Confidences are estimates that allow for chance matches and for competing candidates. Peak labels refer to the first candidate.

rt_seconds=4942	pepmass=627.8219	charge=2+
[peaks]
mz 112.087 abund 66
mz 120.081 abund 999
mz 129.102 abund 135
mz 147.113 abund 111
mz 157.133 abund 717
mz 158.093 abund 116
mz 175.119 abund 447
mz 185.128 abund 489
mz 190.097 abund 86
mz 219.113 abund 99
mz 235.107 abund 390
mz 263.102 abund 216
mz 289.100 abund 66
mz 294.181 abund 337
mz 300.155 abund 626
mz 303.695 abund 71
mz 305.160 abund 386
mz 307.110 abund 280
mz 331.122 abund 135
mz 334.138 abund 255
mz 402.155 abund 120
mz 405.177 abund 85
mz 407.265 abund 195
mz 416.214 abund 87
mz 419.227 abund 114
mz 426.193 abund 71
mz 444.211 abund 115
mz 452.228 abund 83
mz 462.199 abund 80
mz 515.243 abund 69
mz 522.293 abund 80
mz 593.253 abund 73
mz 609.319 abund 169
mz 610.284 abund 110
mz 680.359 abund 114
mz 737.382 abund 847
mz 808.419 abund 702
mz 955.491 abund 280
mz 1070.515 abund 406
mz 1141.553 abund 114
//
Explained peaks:
y1 +K	147.113
y2 +F	294.181
y3 +I	407.265
y4 +D	522.293
y5 +S	609.319
y6 +A	680.359
y7 +G	737.382
y8 +A	808.419
y9 +F	955.491
y10 +D	1070.515
y11 +A	1141.553
b2 +LA	185.128
b3 +D	300.155
y1-H2O	129.102
a2	157.133
FA internal	219.113
DF-CO internal	235.107
DF internal	263.102
GASD internal	331.122
ADF internal	334.138
ADFA internal	405.177
F immonium	120.081
Call: LADFAGASDIFK, 0.99
Mods: none; Molecular formula: C58H87N13O18; Precursor mass error: +0.0 ppm; Backbone bonds with an ion: 11 of 11; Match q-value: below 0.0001; Species: Streptococcus mutans; Precursor neutral mass: 1253.629 Da

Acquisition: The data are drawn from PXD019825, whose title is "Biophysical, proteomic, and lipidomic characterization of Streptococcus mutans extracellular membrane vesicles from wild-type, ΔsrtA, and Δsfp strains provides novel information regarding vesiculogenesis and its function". Species of origin: Streptococcus mutans serotype C. Recorded for this sample: material: cytoplasmic membrane; medium: Terleckyj defined medium; genotype: sfp deletion. Proteins were proteolysed with trypsin. Spectrometer: Q Exactive HF.